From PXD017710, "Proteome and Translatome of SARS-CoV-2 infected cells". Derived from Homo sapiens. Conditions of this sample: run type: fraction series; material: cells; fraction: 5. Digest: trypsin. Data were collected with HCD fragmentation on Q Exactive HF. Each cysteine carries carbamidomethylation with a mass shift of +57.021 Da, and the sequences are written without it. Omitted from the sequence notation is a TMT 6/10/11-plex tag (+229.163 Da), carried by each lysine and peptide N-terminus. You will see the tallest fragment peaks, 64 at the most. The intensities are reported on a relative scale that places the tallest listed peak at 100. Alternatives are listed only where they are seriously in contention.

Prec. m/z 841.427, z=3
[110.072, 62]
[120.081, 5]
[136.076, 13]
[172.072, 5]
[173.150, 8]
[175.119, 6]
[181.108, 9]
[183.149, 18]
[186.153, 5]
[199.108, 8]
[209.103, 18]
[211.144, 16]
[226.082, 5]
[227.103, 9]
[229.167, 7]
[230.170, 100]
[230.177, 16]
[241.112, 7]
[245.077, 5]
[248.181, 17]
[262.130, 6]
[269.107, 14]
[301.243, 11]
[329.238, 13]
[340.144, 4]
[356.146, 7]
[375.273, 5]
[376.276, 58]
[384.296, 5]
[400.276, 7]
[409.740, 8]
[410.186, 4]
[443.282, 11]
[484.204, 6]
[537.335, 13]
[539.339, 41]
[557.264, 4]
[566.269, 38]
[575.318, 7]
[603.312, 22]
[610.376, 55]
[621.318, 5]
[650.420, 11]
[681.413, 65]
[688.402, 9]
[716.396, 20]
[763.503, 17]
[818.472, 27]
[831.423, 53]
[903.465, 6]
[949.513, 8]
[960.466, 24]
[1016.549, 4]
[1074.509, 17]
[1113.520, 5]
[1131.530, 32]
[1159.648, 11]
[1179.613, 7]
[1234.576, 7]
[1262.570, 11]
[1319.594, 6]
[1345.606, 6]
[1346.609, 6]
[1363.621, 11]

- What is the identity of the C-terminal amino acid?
  Lysine, symbol K.

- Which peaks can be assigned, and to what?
  110.072 (immonium H), 136.076 (immonium Y), 172.072 (int NG), 181.108 (int HA-28), 183.149 (int PL-28), 199.108 (int TP), 209.103 (int HA), 211.144 (int PL), 230.170 (tag ion), 241.112 (int MH-28), 245.077 (int DE), 269.107 (int MH), 301.243 (a1), 329.238 (b1), 340.144 (int MHA), 376.276 (y1), 409.740 (y5(2+)), 443.282 (b2), 539.339 (y2), 575.318 (a3), 603.312 (b3), 610.376 (y3), 621.318 (int PLMHAA), 681.413 (y4), 688.402 (a4), 716.396 (b4), 818.472 (y5), 831.423 (b5), 949.513 (y6), 960.466 (b6), 1074.509 (b7), 1113.520 (b8-18), 1131.530 (b8), 1159.648 (y8), 1234.576 (a9), 1262.570 (b9), 1345.606 (b10-18), 1346.609 (b10-18 iso1), 1363.621 (b10)

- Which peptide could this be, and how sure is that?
  VNCLDENGMTPLMHAAYK
Posterior probability: 0.99
Other possibilities: -

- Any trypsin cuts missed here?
  It has none.